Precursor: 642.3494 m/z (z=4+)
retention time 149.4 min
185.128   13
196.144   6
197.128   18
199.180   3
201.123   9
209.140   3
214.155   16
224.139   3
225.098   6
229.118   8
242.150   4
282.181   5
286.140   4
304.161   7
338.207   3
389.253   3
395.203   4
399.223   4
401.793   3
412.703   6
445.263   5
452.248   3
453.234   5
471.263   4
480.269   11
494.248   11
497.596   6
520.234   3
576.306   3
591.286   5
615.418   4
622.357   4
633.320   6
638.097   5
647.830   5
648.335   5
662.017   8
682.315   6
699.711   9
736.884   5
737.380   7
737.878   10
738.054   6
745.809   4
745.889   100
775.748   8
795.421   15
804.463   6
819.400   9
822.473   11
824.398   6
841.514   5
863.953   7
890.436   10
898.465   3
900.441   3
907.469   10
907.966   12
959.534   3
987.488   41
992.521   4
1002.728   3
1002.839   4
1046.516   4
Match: QILDLGLSHVPVLNKDYTDRNR - 99%
Molecular formula: C112H184N34O35
Calculated monoisotopic mass: 2565.3663 Da
Error: +0.8 ppm
Explained intensity: 69%
Bond coverage: 12 of 21
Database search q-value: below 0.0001
Taxon: Chlorobaculum tepidum
Precursor neutral mass: 2565.368 Da
Stretches of unproven order: Q1-I2, G6-L7, P11-V12, N14-D16, Y17-D19, R20-R22
Fragment annotation: 745.889 is y12 2+; 197.128 is internal VP; 214.155 is a2; 795.421 is y13 2+; 907.966 is y15 2+ isotope; 822.473 is b8-H2O; 480.269 is b9-H2O 2+; 737.878 is y12-NH3 2+ isotope; 907.469 is y15 2+; 699.711 is y18 3+; 201.123 is internal LS; 775.748 is y20 3+; 229.118 is internal LD; 662.017 is y17 3+; 863.953 is y14 2+; 737.380 is y12-NH3 2+; 412.703 is y6 2+; 497.596 is y12 3+; 738.054 is y19 3+; 225.098 is internal SH; 824.398 is y6; 638.097 is p-NH3 4+; 453.234 is b4-NH3; 445.263 is y3; 736.884 is y12-H2O 2+; 591.286 is y9 2+; 648.335 is y10 2+ isotope; 647.830 is y10 2+; 242.150 is b2; 992.521 is y17 2+; 286.140 is internal DLG; 622.357 is b6-H2O; 395.203 is internal GLSH; 399.223 is internal LDLG; 338.207 is b3-NH3; 224.139 is b2-H2O; 576.306 is y14 3+; 452.248 is b4-H2O; 959.534 is b9-H2O; 898.465 is y15-H2O 2+
Probably co-isolated: IALPAWLTDER, charge 2, m/z 642.85; its peaks: 185.128 is b2; 304.161 is y2; 520.234 is y4; 633.320 is y5; 819.400 is y6; 890.436 is y7; 987.488 is y8

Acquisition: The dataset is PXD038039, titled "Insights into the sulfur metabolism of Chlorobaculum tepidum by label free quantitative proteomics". Species: Chlorobaculum tepidum TLS. Experimental condition: material: whole cell lysate; time: 40 hours post incubation. Digestion: trypsin. Fragment ions were generated by HCD.